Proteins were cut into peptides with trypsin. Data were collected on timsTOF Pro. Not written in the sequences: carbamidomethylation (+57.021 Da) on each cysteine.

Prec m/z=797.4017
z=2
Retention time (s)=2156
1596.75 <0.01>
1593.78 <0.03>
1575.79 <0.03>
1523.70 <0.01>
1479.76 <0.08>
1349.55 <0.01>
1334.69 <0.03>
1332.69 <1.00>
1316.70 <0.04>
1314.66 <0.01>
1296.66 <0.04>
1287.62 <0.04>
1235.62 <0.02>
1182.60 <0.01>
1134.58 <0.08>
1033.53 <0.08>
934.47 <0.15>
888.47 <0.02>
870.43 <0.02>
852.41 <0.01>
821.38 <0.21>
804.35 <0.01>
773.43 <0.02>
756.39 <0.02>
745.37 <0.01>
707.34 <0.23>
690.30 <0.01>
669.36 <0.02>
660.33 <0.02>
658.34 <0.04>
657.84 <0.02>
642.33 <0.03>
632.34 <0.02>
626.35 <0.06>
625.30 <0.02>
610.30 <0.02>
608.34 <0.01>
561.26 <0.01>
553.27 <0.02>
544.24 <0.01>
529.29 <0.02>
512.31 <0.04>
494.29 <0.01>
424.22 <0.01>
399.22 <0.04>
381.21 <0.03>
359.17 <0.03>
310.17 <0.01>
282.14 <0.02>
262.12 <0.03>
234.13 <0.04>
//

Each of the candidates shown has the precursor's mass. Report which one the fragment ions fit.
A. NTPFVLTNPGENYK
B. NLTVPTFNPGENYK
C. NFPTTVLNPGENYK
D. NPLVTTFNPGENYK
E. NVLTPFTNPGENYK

C: NFPTTVLNPGENYK. Matched fragment ions of the b and y series: 8 for A, 8 for B, 16 for C, 8 for D and 7 for E.

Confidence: confident, 99%
Assigned peaks: a2+ (234.13), b2+ (262.12), y2+ (310.17), b3+ (359.17), internal-PTTV (399.22), y3+ (424.22), internal-PTTVL (512.31), b5-NH3+ (544.24), y4+ (553.27), b5+ (561.26), internal-PTTVLN (626.35), a6+ (632.34), b6-H2O+ (642.33), y12-H2O++ (657.84), y12-NH3++ (658.34), b6+ (660.33), y6-NH3+ (690.30), y6+ (707.34), b7-NH3+ (756.39), b7+ (773.43), y7-NH3+ (804.35), y7+ (821.38), b8-NH3+ (870.43), y8+ (934.47), y9+ (1033.53), y10+ (1134.58), y11+ (1235.62), y12-H2O+ (1314.66), y12+ (1332.69), y13+ (1479.76)